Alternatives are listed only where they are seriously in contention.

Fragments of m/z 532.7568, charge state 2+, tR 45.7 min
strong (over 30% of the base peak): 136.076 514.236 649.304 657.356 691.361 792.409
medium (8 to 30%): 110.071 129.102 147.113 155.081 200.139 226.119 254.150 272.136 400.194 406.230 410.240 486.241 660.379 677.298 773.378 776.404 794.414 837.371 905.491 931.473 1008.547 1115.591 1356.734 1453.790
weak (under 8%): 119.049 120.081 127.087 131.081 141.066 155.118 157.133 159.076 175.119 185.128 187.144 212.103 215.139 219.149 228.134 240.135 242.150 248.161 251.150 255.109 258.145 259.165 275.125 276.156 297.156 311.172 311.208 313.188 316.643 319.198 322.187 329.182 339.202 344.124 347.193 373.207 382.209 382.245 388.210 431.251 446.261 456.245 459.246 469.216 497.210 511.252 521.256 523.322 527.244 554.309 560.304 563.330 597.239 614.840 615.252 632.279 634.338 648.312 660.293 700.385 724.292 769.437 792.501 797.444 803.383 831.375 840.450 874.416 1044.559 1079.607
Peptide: NILADTDM[+15.9949]R
Confidence: 0.80
Close rivals: something unlisted - 0.20
Observed mass: 1063.499 Da
Matched peaks: 773.378 [y7-64]; 200.139 [a2]; 837.371 [y7]; 660.293 [y6-64]; 724.292 [y6]; 228.134 [b2]; 175.119 [y1]
Likely co-fragmented peptide: RDQNYPGAIAIHHPNVAEK [z=4] - 147.113 [y1]; 272.136 [b2]; 276.156 [y2]; 347.193 [y3]; 400.194 [b3]; 446.261 [y4]; 514.236 [b4]; 560.304 [y5]; 657.356 [y6]; 677.298 [b5]; 794.414 [y7]; 831.375 [b7]; 931.473 [y8]; 1044.559 [y9]; 1115.591 [y10]; 1356.734 [y13]; 1453.790 [y14]

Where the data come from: The peptides result from digestion with trypsin. The measurements were made on Orbitrap Exploris 480.